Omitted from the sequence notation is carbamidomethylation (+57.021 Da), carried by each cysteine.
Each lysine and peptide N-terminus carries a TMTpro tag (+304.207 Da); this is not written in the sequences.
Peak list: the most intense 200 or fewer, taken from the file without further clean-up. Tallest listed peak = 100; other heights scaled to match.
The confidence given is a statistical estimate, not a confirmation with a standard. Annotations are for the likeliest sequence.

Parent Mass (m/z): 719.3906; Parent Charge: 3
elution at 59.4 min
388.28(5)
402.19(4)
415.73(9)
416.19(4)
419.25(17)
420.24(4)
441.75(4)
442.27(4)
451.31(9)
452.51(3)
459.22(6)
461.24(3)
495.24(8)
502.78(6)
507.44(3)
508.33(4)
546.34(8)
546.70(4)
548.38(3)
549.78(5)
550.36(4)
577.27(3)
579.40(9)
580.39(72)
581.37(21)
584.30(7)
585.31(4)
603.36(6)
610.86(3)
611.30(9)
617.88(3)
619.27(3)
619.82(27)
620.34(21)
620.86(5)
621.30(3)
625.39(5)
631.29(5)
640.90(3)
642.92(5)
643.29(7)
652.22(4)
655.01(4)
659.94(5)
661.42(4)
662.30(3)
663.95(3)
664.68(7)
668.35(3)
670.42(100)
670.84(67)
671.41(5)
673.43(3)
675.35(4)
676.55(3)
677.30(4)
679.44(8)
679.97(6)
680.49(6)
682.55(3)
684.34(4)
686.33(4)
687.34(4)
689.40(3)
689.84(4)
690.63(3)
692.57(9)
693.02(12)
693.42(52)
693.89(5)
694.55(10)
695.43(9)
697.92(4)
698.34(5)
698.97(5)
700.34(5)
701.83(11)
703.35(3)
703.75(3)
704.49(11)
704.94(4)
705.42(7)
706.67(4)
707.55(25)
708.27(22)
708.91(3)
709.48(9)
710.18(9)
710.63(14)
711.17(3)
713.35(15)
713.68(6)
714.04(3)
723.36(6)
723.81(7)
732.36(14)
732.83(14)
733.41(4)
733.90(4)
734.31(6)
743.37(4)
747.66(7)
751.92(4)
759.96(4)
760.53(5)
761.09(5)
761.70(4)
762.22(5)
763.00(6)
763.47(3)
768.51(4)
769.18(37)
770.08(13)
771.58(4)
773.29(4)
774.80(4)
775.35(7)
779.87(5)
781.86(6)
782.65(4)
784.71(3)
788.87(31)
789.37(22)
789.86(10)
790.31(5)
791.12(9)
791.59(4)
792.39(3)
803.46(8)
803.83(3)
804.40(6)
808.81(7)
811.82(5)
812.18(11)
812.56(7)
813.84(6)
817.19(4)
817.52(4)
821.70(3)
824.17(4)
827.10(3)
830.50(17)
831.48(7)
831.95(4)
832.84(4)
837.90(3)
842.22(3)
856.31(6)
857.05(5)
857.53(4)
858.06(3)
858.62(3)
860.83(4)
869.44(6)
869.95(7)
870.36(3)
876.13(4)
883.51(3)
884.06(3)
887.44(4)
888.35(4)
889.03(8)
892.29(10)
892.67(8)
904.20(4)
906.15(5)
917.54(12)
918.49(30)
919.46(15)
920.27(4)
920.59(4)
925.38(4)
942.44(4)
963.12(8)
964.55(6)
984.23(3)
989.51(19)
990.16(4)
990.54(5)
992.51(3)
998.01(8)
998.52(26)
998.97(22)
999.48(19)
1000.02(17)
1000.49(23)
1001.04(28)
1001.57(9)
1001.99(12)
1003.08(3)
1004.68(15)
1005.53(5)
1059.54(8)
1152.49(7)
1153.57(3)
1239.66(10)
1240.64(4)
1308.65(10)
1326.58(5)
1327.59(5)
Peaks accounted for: y4^2+ (415.73), b1 (419.25), b1 iso1 (420.24), y2 (580.39), y2 iso1 (581.37), b3 (603.36), y8^2+ (619.82), b13^3+ (670.42), y3 (693.42), b4 (704.49), parent-H2O^3+ (713.35), b11^2+ (732.83), b12^2+ (788.87), b5 (803.46), y4 (830.50), y4 iso1 (831.48), y5 (917.54), b6 (918.49), b6 iso1 (919.46), b7 (989.51), y6 (1004.68), y6 iso1 (1005.53), b9 (1239.66), b9 iso1 (1240.64), b10-H2O (1308.65)
Call: NPSTVDAYSSHLKE (0.99)
Calculated mass: 2155.1406 Da; Error: +4.3 ppm; Matched intensity: 31%; Bonds covered: 12 of 13; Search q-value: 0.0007; Stretches of unproven order: P2-S3

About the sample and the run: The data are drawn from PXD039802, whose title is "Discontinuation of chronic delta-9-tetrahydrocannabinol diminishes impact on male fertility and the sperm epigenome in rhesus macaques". The sample derives from Macaca mulatta. Sample conditions: run type: fraction series; material: seminal fluid; mixed conditions: pre-THC, moderate THC, heavy THC and post-discontinuation samples plus pooled reference. Protein cleavage by trypsin. Spectra were acquired on Orbitrap Fusion. Low-resolution MS/MS; allow 0.5 m/z on fragment masses.